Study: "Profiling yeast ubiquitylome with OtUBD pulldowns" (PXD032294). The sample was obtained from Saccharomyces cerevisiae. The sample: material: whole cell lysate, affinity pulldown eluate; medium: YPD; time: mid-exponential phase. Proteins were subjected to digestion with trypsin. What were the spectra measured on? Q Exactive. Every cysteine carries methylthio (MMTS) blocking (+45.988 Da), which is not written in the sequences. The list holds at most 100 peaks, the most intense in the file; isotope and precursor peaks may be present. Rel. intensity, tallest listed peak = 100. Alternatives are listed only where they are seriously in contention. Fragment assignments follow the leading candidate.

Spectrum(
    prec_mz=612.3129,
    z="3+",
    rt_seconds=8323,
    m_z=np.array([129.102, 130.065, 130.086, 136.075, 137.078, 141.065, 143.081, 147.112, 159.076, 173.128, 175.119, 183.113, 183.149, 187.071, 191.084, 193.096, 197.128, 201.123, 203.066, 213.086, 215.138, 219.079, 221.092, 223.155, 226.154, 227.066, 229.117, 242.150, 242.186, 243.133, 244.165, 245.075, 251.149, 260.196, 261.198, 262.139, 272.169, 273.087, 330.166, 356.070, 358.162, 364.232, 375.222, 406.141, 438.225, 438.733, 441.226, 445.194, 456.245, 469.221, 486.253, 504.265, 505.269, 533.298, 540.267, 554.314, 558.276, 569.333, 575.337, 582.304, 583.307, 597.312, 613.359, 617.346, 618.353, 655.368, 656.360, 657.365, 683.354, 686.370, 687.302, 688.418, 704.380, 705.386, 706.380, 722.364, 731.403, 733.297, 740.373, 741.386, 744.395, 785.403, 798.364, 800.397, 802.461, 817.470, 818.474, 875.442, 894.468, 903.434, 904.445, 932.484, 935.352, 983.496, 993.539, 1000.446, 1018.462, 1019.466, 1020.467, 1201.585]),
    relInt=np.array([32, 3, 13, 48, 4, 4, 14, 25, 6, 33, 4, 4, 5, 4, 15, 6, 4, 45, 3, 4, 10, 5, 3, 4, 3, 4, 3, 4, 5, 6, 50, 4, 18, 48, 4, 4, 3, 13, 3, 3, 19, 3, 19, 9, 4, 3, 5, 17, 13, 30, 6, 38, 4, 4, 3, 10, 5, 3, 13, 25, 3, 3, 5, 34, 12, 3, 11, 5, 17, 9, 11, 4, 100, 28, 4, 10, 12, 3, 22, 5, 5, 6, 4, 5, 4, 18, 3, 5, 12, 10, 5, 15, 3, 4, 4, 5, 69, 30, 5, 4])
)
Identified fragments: 147.112 is y1, 260.196 is y2, 375.222 is y3, 504.265 is y4, 617.346 is y5, 704.380 is y6, 817.470 is y7, 932.484 is y8, 219.079 is b2, 469.221 is b4, 582.304 is b5, 683.354 is b6, 740.373 is b7, 903.434 is b8, 1018.462 is b9, 129.102 is y1-H2O, 130.086 is y1-NH3, 242.186 is y2-H2O, 486.253 is y4-H2O, 686.370 is y6-H2O, 722.364 is b7-H2O, 1000.446 is b9-H2O, 191.084 is a2, 441.226 is a4, 554.314 is a5, 875.442 is a8, 141.065 is internal TG-H2O, 159.076 is internal TG, 173.128 is internal LS-CO, 183.113 is internal LS-H2O, 193.096 is internal GY-CO, 197.128 is internal LT-H2O, 201.123 is internal LS, 215.138 is internal LT, 221.092 is internal GY, 223.155 is internal LH-CO, 227.066 is internal ED-H2O, 229.117 is internal DL, 243.133 is internal IE, 245.075 is internal ED, 251.149 is internal LH, 330.166 is internal SIE, 358.162 is internal IED, 364.232 is internal LHL, 445.194 is internal SIED, 136.075 is immonium Y, 137.078 is immonium Y iso1, 261.198 is y2 iso1, 505.269 is y4 iso1, 583.307 is b5 iso1, 618.353 is y5 iso1, 705.386 is y6 iso1, 818.474 is y7 iso1, 904.445 is b8 iso1, 1019.466 is b9 iso1, 1020.467 is b9 iso2
Leading candidate: SMLHLTGYDLSIEDLK
Conf.: 99%
Monoisotopic mass: 1833.9183 Da; Precursor error: -0.8 ppm; Explained intensity: 76%; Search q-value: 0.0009; Organism: Saccharomyces cerevisiae; Neutral mass: 1833.917 Da; Residues the ladder does not order: S1-M2, L3-H4